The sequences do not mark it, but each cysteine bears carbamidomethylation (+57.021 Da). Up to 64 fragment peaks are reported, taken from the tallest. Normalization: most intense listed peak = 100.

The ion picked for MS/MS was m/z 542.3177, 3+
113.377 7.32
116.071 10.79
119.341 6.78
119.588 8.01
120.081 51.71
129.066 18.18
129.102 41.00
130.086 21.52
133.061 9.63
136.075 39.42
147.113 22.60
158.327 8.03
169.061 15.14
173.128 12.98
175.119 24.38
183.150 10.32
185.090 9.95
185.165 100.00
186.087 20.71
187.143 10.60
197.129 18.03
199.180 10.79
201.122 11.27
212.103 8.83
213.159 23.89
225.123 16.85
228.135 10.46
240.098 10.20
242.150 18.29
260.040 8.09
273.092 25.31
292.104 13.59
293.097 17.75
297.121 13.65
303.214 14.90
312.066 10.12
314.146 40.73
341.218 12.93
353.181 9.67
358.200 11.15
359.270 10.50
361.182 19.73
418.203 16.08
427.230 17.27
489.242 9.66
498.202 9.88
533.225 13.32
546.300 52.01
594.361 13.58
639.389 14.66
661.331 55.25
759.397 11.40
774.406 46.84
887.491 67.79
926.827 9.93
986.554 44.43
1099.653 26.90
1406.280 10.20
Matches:
  LVGQQLVLLDGGERK (confidence 0.99)
Modified residues: none | Monoisotopic mass: 1623.9308 Da | Bonds covered: 9 of 14 | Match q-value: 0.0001 | Precursor neutral mass: 1623.931 Da
Annotated peaks:
113.377 7.32 "none"
116.071 10.79 "none"
119.341 6.78 "none"
119.588 8.01 "none"
120.081 51.71 "none"
129.066 18.18 "none"
129.102 41.00 "y1-18"
130.086 21.52 "y1-17"
133.061 9.63 "none"
136.075 39.42 "none"
147.113 22.60 "y1"
158.327 8.03 "none"
169.061 15.14 "none"
173.128 12.98 "none"
175.119 24.38 "none"
183.150 10.32 "none"
185.090 9.95 "none"
185.165 100.00 "a2"
186.087 20.71 "internal GQ"
187.143 10.60 "none"
197.129 18.03 "none"
199.180 10.79 "none"
201.122 11.27 "none"
212.103 8.83 "none"
213.159 23.89 "b2"
225.123 16.85 "none"
228.135 10.46 "none"
240.098 10.20 "none"
242.150 18.29 "internal QL"
260.040 8.09 "none"
273.092 25.31 "none"
292.104 13.59 "none"
293.097 17.75 "none"
297.121 13.65 "none"
303.214 14.90 "y2"
312.066 10.12 "none"
314.146 40.73 "internal GQQ"
341.218 12.93 "internal QLV"
353.181 9.67 "none"
358.200 11.15 "none"
359.270 10.50 "none"
361.182 19.73 "none"
418.203 16.08 "none"
427.230 17.27 "internal GQQL"
489.242 9.66 "none"
498.202 9.88 "none"
533.225 13.32 "none"
546.300 52.01 "y5"
594.361 13.58 "none"
639.389 14.66 "b6"
661.331 55.25 "y6"
759.397 11.40 "none"
774.406 46.84 "y7"
887.491 67.79 "y8"
926.827 9.93 "none"
986.554 44.43 "y9"
1099.653 26.90 "y10"
1406.280 10.20 "none"

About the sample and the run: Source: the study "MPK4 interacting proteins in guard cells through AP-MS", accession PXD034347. Taxonomy: Arabidopsis thaliana. Conditions of this sample: treatment: bait: anti-FLAG immunoprecipitation; extract: anti-FLAG immunoprecipitate. The proteins had been digested by trypsin. Recorded with HCD fragmentation (instrument: Q Exactive).